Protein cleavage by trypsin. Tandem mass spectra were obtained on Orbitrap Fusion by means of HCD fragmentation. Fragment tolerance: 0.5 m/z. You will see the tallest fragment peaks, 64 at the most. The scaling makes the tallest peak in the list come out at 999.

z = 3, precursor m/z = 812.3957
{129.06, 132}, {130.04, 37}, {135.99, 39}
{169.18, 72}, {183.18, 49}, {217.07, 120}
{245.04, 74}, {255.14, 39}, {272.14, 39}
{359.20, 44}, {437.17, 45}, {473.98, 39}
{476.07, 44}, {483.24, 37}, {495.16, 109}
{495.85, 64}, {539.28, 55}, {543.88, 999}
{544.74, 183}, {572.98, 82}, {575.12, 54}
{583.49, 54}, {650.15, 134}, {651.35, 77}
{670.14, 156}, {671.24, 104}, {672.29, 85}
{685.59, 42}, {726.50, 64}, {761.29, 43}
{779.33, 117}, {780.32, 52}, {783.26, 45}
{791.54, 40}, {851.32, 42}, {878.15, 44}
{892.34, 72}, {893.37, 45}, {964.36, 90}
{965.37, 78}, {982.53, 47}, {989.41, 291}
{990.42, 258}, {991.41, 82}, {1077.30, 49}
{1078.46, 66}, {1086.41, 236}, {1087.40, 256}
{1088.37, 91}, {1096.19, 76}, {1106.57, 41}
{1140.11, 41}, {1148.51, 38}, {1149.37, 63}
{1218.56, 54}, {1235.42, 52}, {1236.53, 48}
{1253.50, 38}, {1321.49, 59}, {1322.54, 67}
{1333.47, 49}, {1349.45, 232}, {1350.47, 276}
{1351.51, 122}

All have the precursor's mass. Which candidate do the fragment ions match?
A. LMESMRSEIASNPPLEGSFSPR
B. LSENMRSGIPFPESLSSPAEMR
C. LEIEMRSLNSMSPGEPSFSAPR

Choose A, LMESMRSEIASNPPLEGSFSPR.

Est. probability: 0.99
Peak labels:
217.07: a2
245.04: b2
255.14: y2-17
272.14: y2
359.20: y3
495.16: y9(2+)
539.28: b9(2+)
543.88: y10(2+)
650.15: y6
761.29: y7-18
779.33: y7
780.32: y7 M+1
892.34: y8
964.36: b8
989.41: y9
1077.30: b9
1086.41: y10
1087.40: y20-17(2+) or y20-18(2+)
1096.19: y20(2+)
1148.51: b10
1235.42: b11
1236.53: b11 M+1
1349.45: b12